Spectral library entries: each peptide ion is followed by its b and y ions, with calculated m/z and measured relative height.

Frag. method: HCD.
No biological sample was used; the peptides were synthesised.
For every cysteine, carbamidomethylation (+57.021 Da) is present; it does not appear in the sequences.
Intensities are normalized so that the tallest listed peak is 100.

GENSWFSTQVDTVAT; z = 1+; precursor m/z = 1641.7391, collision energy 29
301.114 17 b3
388.146 31 b4
574.226 41 b5
721.294 72 b6
733.373 15 y7
808.326 35 b7
909.374 40 b8
921.452 15 y9
1037.432 76 b9
1136.501 100 b10
1251.528 43 b11
1352.575 32 b12
1451.644 40 b13
1522.681 20 b14

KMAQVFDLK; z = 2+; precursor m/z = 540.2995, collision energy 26
147.113 19 y1
260.143 6 b2
260.197 96 y2
331.180 2 b3
375.224 5 y3
459.238 1 b4
476.252 1 y8 2+
522.292 9 y4
558.307 6 b5
621.361 6 y5
705.375 3 b6
749.419 6 y6
820.402 100 b7
933.486 12 b8
951.497 50 y8

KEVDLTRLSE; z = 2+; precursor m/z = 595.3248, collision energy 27
148.060 6 y1
235.092 9 y2
258.145 14 b2
348.177 2 y3
357.213 19 b3
421.740 6 b7 2+
472.240 21 b4
478.282 13 b8 2+
504.278 8 y4
521.798 22 b9 2+
585.324 9 b5
605.325 28 y5
686.372 3 b6
718.409 41 y6
833.436 60 y7
842.473 3 b7
932.505 100 y8
955.557 3 b8
1042.589 2 b9
1061.547 85 y9

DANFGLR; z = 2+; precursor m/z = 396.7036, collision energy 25
175.119 13 y1
187.071 43 b2
246.650 2 y4 2+
288.203 10 y2
301.114 16 b3
303.672 4 y5 2+
339.190 2 y6 2+
345.224 59 y3
448.183 3 b4
492.293 61 y4
606.336 100 y5
677.373 2 y6